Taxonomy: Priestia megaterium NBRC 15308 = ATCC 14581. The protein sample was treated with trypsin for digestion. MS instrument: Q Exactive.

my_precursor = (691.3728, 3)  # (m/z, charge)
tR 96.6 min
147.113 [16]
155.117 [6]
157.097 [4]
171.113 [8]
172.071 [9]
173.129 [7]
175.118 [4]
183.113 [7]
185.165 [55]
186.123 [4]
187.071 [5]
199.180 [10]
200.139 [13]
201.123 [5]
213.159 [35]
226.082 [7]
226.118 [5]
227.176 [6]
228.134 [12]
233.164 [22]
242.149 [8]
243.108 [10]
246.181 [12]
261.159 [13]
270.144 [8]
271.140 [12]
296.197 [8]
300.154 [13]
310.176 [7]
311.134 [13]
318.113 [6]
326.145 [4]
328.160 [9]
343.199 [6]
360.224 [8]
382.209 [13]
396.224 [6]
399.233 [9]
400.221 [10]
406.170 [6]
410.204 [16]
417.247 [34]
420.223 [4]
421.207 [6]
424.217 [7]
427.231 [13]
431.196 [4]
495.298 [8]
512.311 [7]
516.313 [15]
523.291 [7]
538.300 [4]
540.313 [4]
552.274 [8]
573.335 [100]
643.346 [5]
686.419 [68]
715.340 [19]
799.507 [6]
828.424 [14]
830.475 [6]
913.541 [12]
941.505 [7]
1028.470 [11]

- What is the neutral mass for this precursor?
  2071.097 Da; that is (m/z − 1.00728) times 3.

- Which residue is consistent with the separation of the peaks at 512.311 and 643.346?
  The gap comes to 131.035. The residue that fits is methionine (M), residue mass 131.040.

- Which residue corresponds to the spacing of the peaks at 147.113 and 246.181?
  The gap is 99.068, which matches valine (V), residue mass 99.068.

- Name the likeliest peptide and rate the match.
  VIIGEMSNDSLNIIGVGNVK (0.99)

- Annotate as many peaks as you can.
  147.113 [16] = y1
155.117 [6] = unknown
157.097 [4] = int. GV
171.113 [8] = int. IG
172.071 [9] = int. GN
173.129 [7] = int. SL-28
175.118 [4] = unknown
183.113 [7] = int. SL-18
185.165 [55] = a2
186.123 [4] = unknown
187.071 [5] = int. GE
199.180 [10] = int. II-28
200.139 [13] = int. LN-28
201.123 [5] = int. SL
213.159 [35] = b2
226.082 [7] = unknown
226.118 [5] = unknown
227.176 [6] = int. II
228.134 [12] = int. LN
233.164 [22] = unknown
242.149 [8] = unknown
243.108 [10] = unknown
246.181 [12] = y2
261.159 [13] = unknown
270.144 [8] = unknown
271.140 [12] = int. VGN
296.197 [8] = unknown
300.154 [13] = int. IGE
310.176 [7] = unknown
311.134 [13] = unknown
318.113 [6] = int. GEM
326.145 [4] = unknown
328.160 [9] = int. GVGN
343.199 [6] = y3-17
360.224 [8] = y3
382.209 [13] = unknown
396.224 [6] = unknown
399.233 [9] = y4-18
400.221 [10] = y4-17
406.170 [6] = unknown
410.204 [16] = unknown
417.247 [34] = y4
420.223 [4] = unknown
421.207 [6] = unknown
424.217 [7] = unknown
427.231 [13] = unknown
431.196 [4] = int. IGEM
495.298 [8] = unknown
512.311 [7] = b5
516.313 [15] = y5
523.291 [7] = unknown
538.300 [4] = unknown
540.313 [4] = unknown
552.274 [8] = unknown
573.335 [100] = y6
643.346 [5] = b6
686.419 [68] = y7
715.340 [19] = unknown
799.507 [6] = y8
828.424 [14] = unknown
830.475 [6] = unknown
913.541 [12] = y9
941.505 [7] = unknown
1028.470 [11] = b10-18